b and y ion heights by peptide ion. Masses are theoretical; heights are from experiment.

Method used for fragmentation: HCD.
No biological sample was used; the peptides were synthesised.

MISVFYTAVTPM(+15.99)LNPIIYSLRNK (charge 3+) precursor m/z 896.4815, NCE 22
245.132   384 "b2"
332.164   205 "b3"
431.232   179 "b4"
552.332   26 "y9 2+"
578.301   179 "b5"
741.364   102 "b6"
780.436   51 "y6"
787.940   794 "y13 2+"
838.464   871 "y14 2+"
842.412   77 "b7"
887.998   999 "y15 2+"
913.449   102 "b8"
923.516   666 "y16 2+"
974.040   999 "y17 2+"
1012.517   77 "b9"
1055.572   973 "y18 2+"
1113.565   51 "b10"
1129.106   973 "y19 2+"
1178.640   128 "y20 2+"
1222.156   589 "y21 2+"

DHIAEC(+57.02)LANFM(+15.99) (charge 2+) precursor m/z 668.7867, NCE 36
166.053   999 "y1"
253.093   819 "b2"
313.122   809 "y2"
363.647   60 "b6 2+"
366.177   549 "b3"
420.189   60 "b7 2+"
427.165   80 "y3"
437.214   250 "b4"
455.708   20 "b8 2+"
498.202   30 "y4"
566.257   270 "b5"
586.264   20 "b10 2+"
611.273   10 "y10 2+"
726.288   330 "b6"
839.372   180 "b7"
910.409   160 "b8"
1024.452   100 "b9"
1171.520   20 "b10"

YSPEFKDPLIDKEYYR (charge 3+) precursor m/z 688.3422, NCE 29
175.119   62 "y1"
251.103   187 "b2"
379.695   83 "y5 2+"
437.209   83 "y6 2+"
493.751   104 "y7 2+"
501.246   83 "y3"
598.819   999 "y9 2+"
630.288   208 "y4"
656.333   125 "y10 2+"
720.380   208 "y11 2+"
758.383   167 "y5"
793.914   458 "y12 2+"
858.436   187 "y13 2+"
867.388   125 "b7"
873.410   312 "y6"
906.962   978 "y14 2+"
950.478   62 "y15 2+"
986.494   187 "y7"
1077.525   21 "b9"
1196.631   333 "y9"
1311.658   104 "y10"

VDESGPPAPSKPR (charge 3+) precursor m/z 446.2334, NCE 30
175.119   30 "y1"
215.103   340 "b2"
272.172   120 "y2"
292.679   200 "y5 2+"
328.198   30 "y6 2+"
344.145   30 "b3"
376.724   160 "y7 2+"
400.267   20 "y3"
425.251   999 "y8 2+"
453.761   250 "y9 2+"
487.299   90 "y4"
488.199   70 "b5"
497.277   300 "y10 2+"
561.799   160 "y11 2+"
584.352   859 "y5"
585.251   50 "b6"
619.312   300 "y12 2+"
655.389   160 "y6"
752.441   769 "y7"
849.494   150 "y8"
906.516   60 "y9"
993.548   60 "y10"

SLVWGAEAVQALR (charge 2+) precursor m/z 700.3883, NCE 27
175.119   70 "y1"
201.123   619 "b2"
288.203   50 "y2"
300.192   400 "b3"
359.240   90 "y3"
486.271   120 "b4"
487.299   170 "y4"
543.293   60 "b5"
550.796   370 "y10 2+"
586.367   170 "y5"
600.330   80 "y11 2+"
614.330   40 "b6"
657.404   250 "y6"
743.372   20 "b7"
786.447   270 "y7"
814.409   30 "b8"
857.484   240 "y8"
913.478   20 "b9"
914.505   999 "y9"
1100.585   619 "y10"
1199.653   70 "y11"

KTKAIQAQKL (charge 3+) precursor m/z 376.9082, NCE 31
132.102   384 "y1"
230.150   615 "b2"
260.197   999 "y2"
271.687   115 "b5 2+"
358.245   77 "b3"
371.235   615 "b7 2+"
388.255   154 "y3"
429.282   115 "b4"
450.287   38 "y8 2+"
459.293   500 "y4"
500.811   154 "y9 2+"
587.351   269 "y5"
670.425   38 "b6"
700.435   77 "y6"
771.472   346 "y7"
869.520   38 "b8"

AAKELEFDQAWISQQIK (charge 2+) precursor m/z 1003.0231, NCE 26
147.113   90 "y1"
260.197   130 "y2"
271.176   170 "b3"
388.255   180 "y3"
400.219   460 "b4"
513.303   420 "b5"
516.314   130 "y4"
603.346   999 "y5"
642.346   460 "b6"
701.854   10 "b12 2+"
716.430   490 "y6"
745.370   10 "b13 2+"
789.414   340 "b7"
809.399   20 "b14 2+"
873.428   150 "b15 2+"
902.509   569 "y7"
904.441   430 "b8"
929.970   150 "b16 2+"
931.986   470 "y15 2+"
967.505   90 "y16 2+"
973.547   400 "y8"
1032.500   190 "b9"
1101.605   410 "y9"
1103.537   300 "b10"
1216.632   440 "y10"
1289.616   220 "b11"
1363.700   539 "y11"
1402.700   290 "b12"
1489.732   50 "b13"
1492.743   280 "y12"
1605.827   120 "y13"
1617.791   40 "b14"
1734.870   90 "y14"